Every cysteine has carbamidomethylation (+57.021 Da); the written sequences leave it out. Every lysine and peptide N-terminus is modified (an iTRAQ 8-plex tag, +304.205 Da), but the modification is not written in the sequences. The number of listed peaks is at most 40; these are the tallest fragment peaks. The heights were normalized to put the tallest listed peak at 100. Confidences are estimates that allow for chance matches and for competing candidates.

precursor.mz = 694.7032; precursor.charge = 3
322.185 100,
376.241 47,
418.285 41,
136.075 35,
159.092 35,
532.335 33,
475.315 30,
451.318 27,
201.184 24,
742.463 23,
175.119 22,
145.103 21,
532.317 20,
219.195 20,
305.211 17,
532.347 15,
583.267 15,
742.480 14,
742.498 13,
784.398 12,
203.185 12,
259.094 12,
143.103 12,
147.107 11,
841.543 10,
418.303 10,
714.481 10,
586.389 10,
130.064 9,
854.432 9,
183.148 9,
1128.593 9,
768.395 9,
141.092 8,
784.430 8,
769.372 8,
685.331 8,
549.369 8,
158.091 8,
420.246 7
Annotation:
- y1, 175.119
- y2, 322.185
- y5, 685.331
- y6, 784.398
- b2, 475.315
- b3, 532.335
- b5, 742.480
- b6, 841.543
- y1-NH3, 158.091
- a5, 714.481
- intact tag, 305.211
Leading candidate: AVGPIVDGDAVVTFN[+0.9840]FR (0.98)
Modifications: deamidation on N15; Molecular formula: C88[13C]7H148N23[15N]O28; Calculated mass: 2081.1100 Da; Backbone bonds with an ion: 8 of 16; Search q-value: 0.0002; Observed mass: 2081.088 Da; Residues whose order the peaks leave open: A1-V2, P4-I5, D7-V11, T13-N15

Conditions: The analysed material came from Arachis hypogaea. iTRAQ-labelled peptides pooled, fractionated by high-pH (pH 9.8) reversed-phase HPLC on a Prominence system, fractions analysed on a TripleTOF 5600. Sample conditions: run type: fraction series; material: shell; extract: high-pH reversed-phase peptide fraction; itraq channels: mixed treatment conditions. The digesting enzyme was trypsin. The instrument used was TripleTOF 5600.